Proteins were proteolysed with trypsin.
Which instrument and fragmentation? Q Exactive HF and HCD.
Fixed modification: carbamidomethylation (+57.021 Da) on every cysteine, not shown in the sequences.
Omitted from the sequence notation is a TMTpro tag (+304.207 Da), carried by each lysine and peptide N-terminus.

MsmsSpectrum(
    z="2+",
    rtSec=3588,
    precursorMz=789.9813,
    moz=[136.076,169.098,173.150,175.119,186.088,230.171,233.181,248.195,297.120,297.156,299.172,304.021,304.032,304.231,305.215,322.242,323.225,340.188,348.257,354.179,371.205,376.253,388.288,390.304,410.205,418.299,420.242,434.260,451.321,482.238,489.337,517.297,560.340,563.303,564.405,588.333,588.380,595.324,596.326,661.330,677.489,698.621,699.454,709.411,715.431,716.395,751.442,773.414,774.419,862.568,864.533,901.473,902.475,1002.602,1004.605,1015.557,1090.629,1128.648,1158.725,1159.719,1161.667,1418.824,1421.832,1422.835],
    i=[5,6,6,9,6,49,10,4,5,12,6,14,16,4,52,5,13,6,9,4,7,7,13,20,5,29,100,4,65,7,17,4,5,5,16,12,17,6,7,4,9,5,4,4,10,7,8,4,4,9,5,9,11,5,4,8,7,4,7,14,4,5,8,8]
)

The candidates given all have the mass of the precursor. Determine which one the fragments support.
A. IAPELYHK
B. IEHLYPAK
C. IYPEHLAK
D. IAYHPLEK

Result: A, IAPELYHK. How many b and y ions does each candidate match? 10 for A, 4 for B, 4 for C and 6 for D.

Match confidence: strong, 90%
Assigned peaks: 136.076 = imm. Y | 305.215 = tag ion | 340.188 = int PEL | 390.304 = a1 | 418.299 = b1 | 451.321 = y1 | 489.337 = b2 | 588.380 = y2 | 715.431 = b4 | 751.442 = y3 | 864.533 = y4 | 1090.629 = y6 | 1128.648 = b7 | 1161.667 = y7